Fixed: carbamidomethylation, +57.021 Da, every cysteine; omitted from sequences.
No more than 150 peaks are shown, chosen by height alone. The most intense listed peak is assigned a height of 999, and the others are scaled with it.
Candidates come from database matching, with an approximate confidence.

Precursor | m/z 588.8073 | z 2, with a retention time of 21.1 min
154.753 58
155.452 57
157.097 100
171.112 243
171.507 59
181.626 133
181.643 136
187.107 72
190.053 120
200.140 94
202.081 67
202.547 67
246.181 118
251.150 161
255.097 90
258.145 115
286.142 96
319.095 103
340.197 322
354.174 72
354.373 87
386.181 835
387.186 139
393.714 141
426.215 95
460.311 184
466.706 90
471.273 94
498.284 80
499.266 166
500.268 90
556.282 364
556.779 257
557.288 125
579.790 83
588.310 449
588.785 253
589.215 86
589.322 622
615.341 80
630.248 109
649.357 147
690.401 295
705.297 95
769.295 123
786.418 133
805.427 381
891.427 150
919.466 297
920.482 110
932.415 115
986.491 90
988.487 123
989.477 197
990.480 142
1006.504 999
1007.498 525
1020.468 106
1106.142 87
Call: GISNDTETIVK [99%]
PTMs: none
Chemical formula: C49H85N13O20
Calculated monoisotopic mass: 1175.6034 Da
Mass error: -2.8 ppm
Share of listed intensity explained: 29%
Backbone bonds with an ion: 6 of 10
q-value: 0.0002
Protein's organism: Saccharomyces cerevisiae
Peptide ends: one end was not made by the enzyme
Matched peaks:
| m/z | ion |
|---|---|
| 1006.50 | y9 |
| 805.43 | y7 |
| 919.47 | y8 |
| 690.40 | y6 |
| 171.11 | b2 |
| 989.48 | y9-NH3 |
| 460.31 | y4 |
| 990.48 | y9-NH3+i |
| 988.49 | y9-H2O |
| 246.18 | y2 |
| 258.15 | b3 |
| 354.17 | b4-H2O |

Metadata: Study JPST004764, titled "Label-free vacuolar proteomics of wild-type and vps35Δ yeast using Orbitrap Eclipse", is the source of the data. Source organism: Saccharomyces cerevisiae. The study asks which proteins, especially retromer cargoes, accumulate in the vacuole when the retromer subunit Vps35 is missing. Vacuoles were isolated from wild-type and vps35 deletion budding yeast grown to stationary phase and compared by label-free proteomics. Experimental condition: strain: BY4741; material: isolated vacuoles; genotype: wild type; time: stationary phase. Cleaved with trypsin. Fragmentation by HCD; spectra measured on Orbitrap Eclipse.